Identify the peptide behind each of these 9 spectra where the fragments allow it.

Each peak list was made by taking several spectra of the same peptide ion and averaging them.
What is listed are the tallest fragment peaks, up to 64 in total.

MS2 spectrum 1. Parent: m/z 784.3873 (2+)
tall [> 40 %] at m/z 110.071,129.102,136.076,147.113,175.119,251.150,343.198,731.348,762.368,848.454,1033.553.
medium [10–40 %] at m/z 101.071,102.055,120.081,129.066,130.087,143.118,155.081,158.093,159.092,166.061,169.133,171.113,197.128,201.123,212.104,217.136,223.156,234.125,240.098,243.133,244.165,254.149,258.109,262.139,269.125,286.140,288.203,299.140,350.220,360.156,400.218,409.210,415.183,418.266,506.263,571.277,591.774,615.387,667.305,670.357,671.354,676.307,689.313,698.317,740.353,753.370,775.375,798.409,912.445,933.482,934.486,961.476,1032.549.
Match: GDIEQIPSM[+15.9949]YSALK
Posterior probability: 0.90
Fragment matches:
| m/z | ion |
|---|---|
| 101.071 | Imm-Q |
| 102.055 | Imm-E |
| 129.102 | y1-H2O |
| 130.087 | y1-NH3 |
| 136.076 | Imm-Y |
| 147.113 | y1 |
| 286.140 | b3 |
| 415.183 | b4 |
| 418.266 | y4 |
| 775.375 | p-H2O++ |
| 848.454 | y8-CH4SO |
| 912.445 | y8 |

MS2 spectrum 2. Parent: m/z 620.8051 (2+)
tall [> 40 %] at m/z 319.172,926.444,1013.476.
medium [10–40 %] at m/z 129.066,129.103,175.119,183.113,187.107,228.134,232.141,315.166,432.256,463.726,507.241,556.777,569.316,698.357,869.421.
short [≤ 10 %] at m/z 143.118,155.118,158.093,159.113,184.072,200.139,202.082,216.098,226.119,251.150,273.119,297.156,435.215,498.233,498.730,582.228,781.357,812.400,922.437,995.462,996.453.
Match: GAVSGGNEHISGR
Posterior probability: 0.99
Fragment matches:
| m/z | ion |
|---|---|
| 129.066 | b2 |
| 158.093 | y1-NH3 |
| 159.113 | internal VS-CO |
| 175.119 | y1 |
| 184.072 | internal SGG-H2O |
| 187.107 | internal VS |
| 200.139 | a3 |
| 202.082 | internal SGG |
| 228.134 | b3 |
| 232.141 | y2 |
| 251.150 | internal HI |
| 297.156 | b4-H2O |
| 315.166 | b4 |
| 319.172 | y3 |
| 432.256 | y4 |
| 435.215 | y8++ |
| 463.726 | y9++ |
| 498.233 | y10-H2O++ |
| 498.730 | y10-NH3++ |
| 507.241 | y10++ |
| 556.777 | y11++ |
| 569.316 | y5 |
| 698.357 | y6 |
| 812.400 | y7 |
| 869.421 | y8 |
| 922.437 | b10 |
| 926.444 | y9 |
| 995.462 | y10-H2O |
| 996.453 | y10-NH3 |
| 1013.476 | y10 |

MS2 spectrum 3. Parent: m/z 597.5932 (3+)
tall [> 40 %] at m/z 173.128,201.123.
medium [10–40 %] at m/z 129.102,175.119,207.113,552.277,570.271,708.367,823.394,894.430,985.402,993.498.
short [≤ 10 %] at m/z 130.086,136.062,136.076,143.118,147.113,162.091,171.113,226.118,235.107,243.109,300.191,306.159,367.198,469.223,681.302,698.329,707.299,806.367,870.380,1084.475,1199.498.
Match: FSDNKDVDGDQTYMR
Posterior probability: 0.99
Fragment matches:
| m/z | ion |
|---|---|
| 136.076 | Imm-Y |
| 175.119 | y1 |
| 207.113 | a2 |
| 235.107 | b2 |
| 306.159 | y2 |
| 469.223 | y3 |
| 570.271 | y4 |
| 681.302 | y5-NH3 |
| 698.329 | y5 |
| 707.299 | b6 |
| 806.367 | b7 |
| 870.380 | y7 |
| 985.402 | y8 |
| 1084.475 | y9 |
| 1199.498 | y10 |

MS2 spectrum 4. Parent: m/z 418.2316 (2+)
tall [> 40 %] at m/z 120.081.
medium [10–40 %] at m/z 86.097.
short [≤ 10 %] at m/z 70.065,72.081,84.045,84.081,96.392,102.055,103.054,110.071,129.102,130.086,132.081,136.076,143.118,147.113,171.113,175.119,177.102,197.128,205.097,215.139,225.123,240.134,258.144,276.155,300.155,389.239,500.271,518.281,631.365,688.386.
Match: FGLELEK
Posterior probability: 0.99
Fragment matches:
| m/z | ion |
|---|---|
| 84.045 | Imm-E-H2O |
| 84.081 | Imm-K-NH3 |
| 86.097 | Imm-L/I |
| 102.055 | Imm-E |
| 120.081 | Imm-F |
| 129.102 | y1-H2O |
| 130.086 | y1-NH3 |
| 143.118 | internal GL-CO |
| 147.113 | y1 |
| 171.113 | internal GL |
| 177.102 | a2 |
| 205.097 | b2 |
| 258.144 | y2-H2O |
| 276.155 | y2 |
| 300.155 | internal GLE |
| 389.239 | y3 |
| 500.271 | y4-H2O |
| 518.281 | y4 |
| 631.365 | y5 |
| 688.386 | y6 |

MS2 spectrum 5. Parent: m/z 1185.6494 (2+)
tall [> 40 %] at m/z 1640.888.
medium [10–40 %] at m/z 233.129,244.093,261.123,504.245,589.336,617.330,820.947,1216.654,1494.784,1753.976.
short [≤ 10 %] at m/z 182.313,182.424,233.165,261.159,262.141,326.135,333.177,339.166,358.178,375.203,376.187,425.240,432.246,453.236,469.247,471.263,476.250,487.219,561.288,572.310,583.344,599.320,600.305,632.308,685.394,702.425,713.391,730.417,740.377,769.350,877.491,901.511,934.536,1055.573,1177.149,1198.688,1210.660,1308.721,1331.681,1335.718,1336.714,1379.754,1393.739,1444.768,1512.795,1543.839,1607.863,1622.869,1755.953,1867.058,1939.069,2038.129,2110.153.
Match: FINELLPVIDSLDRALEVADK
Posterior probability: 0.99
Fragment matches:
| m/z | ion |
|---|---|
| 233.165 | a2 |
| 244.093 | internal NE |
| 261.159 | b2 |
| 262.141 | y2 |
| 333.177 | y3 |
| 358.178 | b3-NH3 |
| 375.203 | b3 |
| 425.240 | internal PVID |
| 432.246 | y4 |
| 476.250 | a4 |
| 487.219 | b4-NH3 |
| 504.245 | b4 |
| 561.288 | y5 |
| 589.336 | a5 |
| 599.320 | b5-H2O |
| 600.305 | b5-NH3 |
| 617.330 | b5 |
| 702.425 | a6 |
| 713.391 | b6-NH3 |
| 730.417 | b6 |
| 820.947 | y15++ |
| 877.491 | y16++ |
| 901.511 | y8 |
| 1055.573 | y19++ |
| 1177.149 | p-NH3++ |
| 1216.654 | y11 |
| 1331.681 | y12 |
| 1444.768 | y13 |
| 1543.839 | y14 |
| 1622.869 | y15-H2O |
| 1640.888 | y15 |
| 1753.976 | y16 |
| 1867.058 | y17 |
| 1939.069 | b17 |
| 2038.129 | b18 |
| 2110.153 | y19 |

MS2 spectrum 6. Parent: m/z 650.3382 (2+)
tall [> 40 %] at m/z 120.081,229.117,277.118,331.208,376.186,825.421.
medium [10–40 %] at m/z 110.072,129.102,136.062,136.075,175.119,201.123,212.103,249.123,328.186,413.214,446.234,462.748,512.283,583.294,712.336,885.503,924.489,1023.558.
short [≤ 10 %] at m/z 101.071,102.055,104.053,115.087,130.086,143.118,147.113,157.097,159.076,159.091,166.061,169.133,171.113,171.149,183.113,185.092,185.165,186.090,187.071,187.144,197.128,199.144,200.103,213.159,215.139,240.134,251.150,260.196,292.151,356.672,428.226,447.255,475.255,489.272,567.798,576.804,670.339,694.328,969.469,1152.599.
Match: FEVVLEHN[+0.9840]GVR
Posterior probability: 0.99
Fragment matches:
| m/z | ion |
|---|---|
| 102.055 | Imm-E |
| 110.072 | Imm-H |
| 120.081 | Imm-F |
| 129.102 | internal GV-CO |
| 157.097 | internal GV |
| 171.149 | internal VV-CO |
| 175.119 | y1 |
| 185.165 | internal VL-CO |
| 199.144 | internal VV |
| 201.123 | internal EV-CO |
| 213.159 | internal VL |
| 229.117 | internal EV |
| 249.123 | a2 |
| 277.118 | b2 |
| 292.151 | y5++ |
| 328.186 | internal EVV |
| 331.208 | y3 |
| 356.672 | y6++ |
| 376.186 | b3 |
| 413.214 | y7++ |
| 428.226 | y4-H2O |
| 446.234 | y4 |
| 447.255 | a4 |
| 462.748 | y8++ |
| 475.255 | b4 |
| 512.283 | y9++ |
| 567.798 | y10-H2O++ |
| 576.804 | y10++ |
| 583.294 | y5 |
| 694.328 | y6-H2O |
| 712.336 | y6 |
| 825.421 | y7 |
| 924.489 | y8 |
| 969.469 | b8 |
| 1023.558 | y9 |
| 1152.599 | y10 |

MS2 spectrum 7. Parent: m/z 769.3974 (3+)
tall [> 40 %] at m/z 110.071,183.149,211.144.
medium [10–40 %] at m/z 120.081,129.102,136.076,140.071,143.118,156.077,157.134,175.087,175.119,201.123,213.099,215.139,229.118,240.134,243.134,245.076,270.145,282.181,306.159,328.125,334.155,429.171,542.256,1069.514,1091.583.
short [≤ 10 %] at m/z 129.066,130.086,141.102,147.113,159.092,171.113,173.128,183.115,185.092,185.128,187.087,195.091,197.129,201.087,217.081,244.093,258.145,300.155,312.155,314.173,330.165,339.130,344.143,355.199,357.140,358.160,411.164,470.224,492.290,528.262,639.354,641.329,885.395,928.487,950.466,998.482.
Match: ETSGLLLQHGNEVTSTFLFGR
Posterior probability: 0.60
Fragment matches:
| m/z | ion |
|---|---|
| 110.071 | Imm-H |
| 120.081 | Imm-F |
| 175.119 | y1 |
| 357.140 | b4-H2O |
| 470.224 | b5-H2O |
| 492.290 | y4 |
| 639.354 | y5 |
| 928.487 | y8 |

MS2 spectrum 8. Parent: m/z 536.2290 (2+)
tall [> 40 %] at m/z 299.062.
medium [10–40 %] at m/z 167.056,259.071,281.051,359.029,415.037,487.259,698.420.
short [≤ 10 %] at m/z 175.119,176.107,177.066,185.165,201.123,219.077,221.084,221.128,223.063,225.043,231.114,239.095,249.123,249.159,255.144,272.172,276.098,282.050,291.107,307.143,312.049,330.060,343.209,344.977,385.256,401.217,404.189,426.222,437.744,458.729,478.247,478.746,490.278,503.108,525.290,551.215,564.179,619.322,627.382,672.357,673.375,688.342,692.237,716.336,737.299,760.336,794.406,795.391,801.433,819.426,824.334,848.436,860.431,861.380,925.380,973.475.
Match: GDIS[+79.9663]EFAPR
Posterior probability: 0.99
Fragment matches:
| m/z | ion |
|---|---|
| 175.119 | y1 |
| 255.144 | y2-NH3 |
| 272.172 | y2 |
| 343.209 | y3 |
| 401.217 | y7-H3PO4++ |
| 458.729 | y8-H3PO4++ |
| 490.278 | y4 |
| 619.322 | y5 |
| 688.342 | y6-H3PO4 |
| 801.433 | y7-H3PO4 |

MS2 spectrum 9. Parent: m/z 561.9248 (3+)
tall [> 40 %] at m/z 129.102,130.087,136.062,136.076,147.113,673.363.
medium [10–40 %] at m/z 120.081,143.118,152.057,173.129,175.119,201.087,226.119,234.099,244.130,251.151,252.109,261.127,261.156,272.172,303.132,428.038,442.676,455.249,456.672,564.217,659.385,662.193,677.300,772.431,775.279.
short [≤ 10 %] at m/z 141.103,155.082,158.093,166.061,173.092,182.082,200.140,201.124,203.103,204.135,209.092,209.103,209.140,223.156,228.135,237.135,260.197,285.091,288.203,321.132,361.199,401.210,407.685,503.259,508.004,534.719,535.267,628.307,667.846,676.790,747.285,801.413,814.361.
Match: GGH[+79.9663]SGGEIHVGLGNANK
Posterior probability: 0.99
Fragment matches:
| m/z | ion |
|---|---|
| 129.102 | y1-H2O |
| 130.087 | y1-NH3 |
| 147.113 | y1 |
| 228.135 | internal GLG |
| 244.130 | y2-NH3 |
| 261.156 | y2 |
| 455.249 | y9++ |
| 456.672 | b9++ |
| 503.259 | y5 |
| 534.719 | b11++ |
| 662.193 | b7 |
| 667.846 | y14-H2O++ |
| 673.363 | y7 |
| 676.790 | b14++ |
| 747.285 | a8 |
| 772.431 | y8 |
| 775.279 | b8 |

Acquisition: The specimen is from Escherichia coli. Which fragmentation method? HCD.